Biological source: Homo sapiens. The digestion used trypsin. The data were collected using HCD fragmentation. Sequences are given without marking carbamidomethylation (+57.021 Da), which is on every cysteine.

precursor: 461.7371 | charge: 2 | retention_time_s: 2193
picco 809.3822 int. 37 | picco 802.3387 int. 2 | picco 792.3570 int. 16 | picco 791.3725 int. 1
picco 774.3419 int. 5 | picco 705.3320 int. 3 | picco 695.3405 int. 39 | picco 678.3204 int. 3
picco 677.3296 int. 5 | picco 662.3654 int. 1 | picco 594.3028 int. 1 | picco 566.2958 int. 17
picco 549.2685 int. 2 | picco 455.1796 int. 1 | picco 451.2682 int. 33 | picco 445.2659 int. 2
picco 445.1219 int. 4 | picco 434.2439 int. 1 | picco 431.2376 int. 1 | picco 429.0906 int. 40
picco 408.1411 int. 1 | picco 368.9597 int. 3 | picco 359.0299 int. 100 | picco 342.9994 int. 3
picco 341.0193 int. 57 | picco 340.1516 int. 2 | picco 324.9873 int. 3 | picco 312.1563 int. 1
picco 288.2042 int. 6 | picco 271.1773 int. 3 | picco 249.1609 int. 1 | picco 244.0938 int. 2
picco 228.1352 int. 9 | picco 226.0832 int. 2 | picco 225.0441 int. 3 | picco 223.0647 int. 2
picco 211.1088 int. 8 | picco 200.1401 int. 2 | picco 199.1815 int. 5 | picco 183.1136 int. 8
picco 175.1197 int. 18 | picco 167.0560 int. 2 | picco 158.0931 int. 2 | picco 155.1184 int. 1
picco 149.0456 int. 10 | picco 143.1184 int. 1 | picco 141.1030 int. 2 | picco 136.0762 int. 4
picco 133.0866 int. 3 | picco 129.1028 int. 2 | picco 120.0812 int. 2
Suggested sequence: INQ[+0.9840]DYIR
Reliability: secure
Modifications: deamidation on Q3
Elemental formula: C40H63N11O14
Mass error: +4.4 ppm
Matched intensity: 44%
Source protein: S1 RNA-binding domain-containing protein 1 (SRBD1, Q8N5C6)
Observed mass: 921.460 Da
Labelled peaks: 175.1197: y1, 288.2042: y2, 451.2682: y3, 566.2958: y4, 695.3405: y5, 809.3822: y6, 228.1352: b2, 158.0931: y1-NH3, 271.1773: y2-NH3, 434.2439: y3-NH3, 549.2685: y4-NH3, 677.3296: y5-H2O, 791.3725: y6-H2O, 792.3570: y6-NH3, 211.1088: b2-NH3, 340.1516: b3-NH3, 455.1796: b4-NH3, 200.1401: a2, 244.0938: int NQ[+0.9840], 408.1411: int Q[+0.9840]DY, 136.0762: immonium Y